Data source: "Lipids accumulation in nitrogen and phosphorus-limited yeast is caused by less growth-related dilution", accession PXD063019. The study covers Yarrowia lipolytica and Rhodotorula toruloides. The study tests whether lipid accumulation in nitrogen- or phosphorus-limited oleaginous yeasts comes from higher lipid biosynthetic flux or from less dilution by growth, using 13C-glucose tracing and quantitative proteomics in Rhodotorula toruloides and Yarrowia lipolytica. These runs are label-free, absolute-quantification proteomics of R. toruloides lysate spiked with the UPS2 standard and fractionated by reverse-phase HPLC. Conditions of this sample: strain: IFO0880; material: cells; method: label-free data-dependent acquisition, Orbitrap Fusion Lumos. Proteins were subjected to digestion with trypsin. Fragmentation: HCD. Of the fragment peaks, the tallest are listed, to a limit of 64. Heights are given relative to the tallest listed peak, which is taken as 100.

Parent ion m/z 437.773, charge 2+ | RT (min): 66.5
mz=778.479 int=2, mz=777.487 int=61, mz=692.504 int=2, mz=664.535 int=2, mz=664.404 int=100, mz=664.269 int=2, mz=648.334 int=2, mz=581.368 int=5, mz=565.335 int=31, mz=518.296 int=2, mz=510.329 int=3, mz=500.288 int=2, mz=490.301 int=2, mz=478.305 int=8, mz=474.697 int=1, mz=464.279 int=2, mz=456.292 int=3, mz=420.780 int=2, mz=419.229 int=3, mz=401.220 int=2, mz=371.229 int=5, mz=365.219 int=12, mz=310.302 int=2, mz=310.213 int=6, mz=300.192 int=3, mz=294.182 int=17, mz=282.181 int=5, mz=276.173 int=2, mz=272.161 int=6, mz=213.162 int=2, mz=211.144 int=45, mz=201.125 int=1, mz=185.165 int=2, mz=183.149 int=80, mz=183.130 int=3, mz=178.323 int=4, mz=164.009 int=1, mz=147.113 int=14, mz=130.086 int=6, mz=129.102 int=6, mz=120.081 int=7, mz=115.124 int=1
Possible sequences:
* PLVSLAFK | 99%
Monoisotopic mass: 873.5324 Da; Intensity explained: 92%; Cleavages seen: 7 of 7; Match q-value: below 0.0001; Measured neutral mass: 873.531 Da; Order not shown by the fragments: none
Ions assigned:
y6: 664.40
a2: 183.15
y7: 777.49
b2: 211.14
y5: 565.34
y2: 294.18
y1: 147.11
y3: 365.22
y4: 478.31
F immonium: 120.08
y1-NH3: 130.09
b3: 310.21
y1-H2O: 129.10
int SLA: 272.16
b6: 581.37
int VSLA: 371.23
int LVS-H2O: 282.18
int LVS: 300.19
int SLAF: 419.23
b5: 510.33
y2-H2O: 276.17
int LV-CO: 185.17
int LV: 213.16
int SL: 201.13